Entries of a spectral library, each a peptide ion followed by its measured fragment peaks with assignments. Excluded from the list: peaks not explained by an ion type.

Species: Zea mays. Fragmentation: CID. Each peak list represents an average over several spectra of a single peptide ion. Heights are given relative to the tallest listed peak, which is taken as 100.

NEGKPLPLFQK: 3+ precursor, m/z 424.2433
- 257.155 (8) = y2-H2O
- 258.141 (11) = y2-NH3
- 275.166 (9) = y2
- 276.130 (7) = internal-FQ
- 339.233 (4) = internal-KPL
- 358.205 (9) = internal-PLF
- 389.210 (6) = internal-LFQ
- 405.209 (8) = y3-NH3
- 412.175 (6) = b4-NH3
- 421.275 (4) = internal-PLPL
- 422.233 (46) = y3
- 486.263 (10) = internal-PLFQ
- 509.226 (10) = b5-NH3
- 526.253 (8) = b5
- 535.317 (36) = y4
- 568.341 (5) = internal-PLPLF
- 615.337 (12) = y5-NH3
- 622.312 (8) = b6-NH3
- 632.367 (100) = y5
- 639.334 (7) = b6
- 696.396 (7) = internal-PLPLFQ
- 736.387 (48) = b7
- 745.445 (9) = y6
- 842.502 (34) = y7
Reliability: almost certain

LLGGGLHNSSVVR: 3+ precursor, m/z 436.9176
- 199.176 (2) = a2
- 257.157 (8) = y2-NH3
- 373.249 (3) = y3
- 391.195 (5) = y7-NH3 2+
- 399.707 (28) = y7 2+
- 456.250 (5) = y8 2+
- 460.281 (11) = y4
- 484.759 (7) = y9 2+
- 513.269 (11) = y10 2+
- 532.775 (8) = y11-H2O 2+
- 533.269 (13) = y11-NH3 2+
- 541.780 (73) = y11 2+
- 547.311 (40) = y5
- 589.315 (5) = y12-H2O 2+
- 589.811 (5) = y12-NH3 2+
- 598.322 (36) = y12 2+
- 643.343 (6) = y6-H2O
- 644.328 (12) = y6-NH3
- 661.352 (100) = y6
- 781.385 (11) = y7-NH3
- 798.410 (67) = y7
- 911.493 (4) = y8
- 968.514 (4) = y9
- 1025.537 (3) = y10
- 1082.555 (6) = y11
Reliability: almost certain

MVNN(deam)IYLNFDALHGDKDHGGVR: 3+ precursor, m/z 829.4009
- 203.119 (14) = a2
- 231.112 (10) = b2
- 343.161 (6) = internal-NN(deam)I
- 345.155 (5) = b3
- 442.163 (5) = b4-H2O
- 460.180 (18) = b4
- 506.219 (4) = internal-NN(deam)IY
- 525.283 (9) = y5
- 539.252 (4) = y10 2+
- 545.269 (13) = a5
- 555.253 (6) = b5-H2O
- 573.266 (39) = b5
- 631.310 (10) = y12 2+
- 688.838 (5) = y13 2+
- 736.325 (13) = b6
- 752.686 (34) = y20 3+
- 753.020 (53) = y20 3+ isotope
- 753.850 (3) = y14-NH3 2+
- 762.359 (12) = y14 2+
- 768.401 (11) = y7
- 785.707 (14) = y21 3+
- 786.043 (31) = y21 3+ isotope
- 819.384 (19) = y15 2+
- 819.882 (29) = y15 2+ isotope
- 823.718 (49) = parent-NH3 3+
- 849.404 (4) = b7
- 875.921 (30) = y16 2+
- 876.425 (40) = y16 2+ isotope
- 940.443 (11) = y9
- 941.446 (11) = y9 isotope
- 957.453 (71) = y17 2+
- 957.952 (100) = y17 2+ isotope
- 1013.993 (21) = y18 2+
- 1071.509 (9) = y19 2+
- 1120.005 (5) = y20-NH3 2+
- 1128.529 (87) = y20 2+
- 1178.063 (10) = y21 2+
- 1178.584 (8) = y21 2+ isotope
Reliability: highly likely
Could also be: MVN(deam)NIYLNFDALHGDKDHGGVR (less likely)

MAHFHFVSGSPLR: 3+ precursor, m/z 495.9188
- 312.634 (4) = b5 2+
- 340.137 (16) = b3
- 356.166 (8) = internal-AHF
- 368.222 (16) = y3-NH3
- 385.245 (6) = y3
- 422.186 (7) = internal-HFH
- 455.250 (4) = y4-NH3
- 459.213 (10) = a4
- 472.281 (4) = y4
- 487.204 (15) = b4
- 493.224 (11) = internal-AHFH
- 500.255 (4) = y9 2+
- 529.299 (30) = y5
- 569.252 (5) = internal-HFHF
- 573.797 (5) = y10 2+
- 574.290 (6) = y10 2+ isotope
- 596.266 (29) = a5
- 598.318 (4) = y6-H2O
- 616.332 (100) = y6
- 624.263 (37) = b5
- 642.328 (6) = y11 2+
- 677.846 (8) = y12 2+
- 697.388 (6) = y7-H2O
- 715.398 (35) = y7
- 743.338 (6) = a6
- 771.326 (11) = b6
- 862.463 (27) = y8
- 999.520 (18) = y9
- 1146.592 (5) = y10
Reliability: almost certain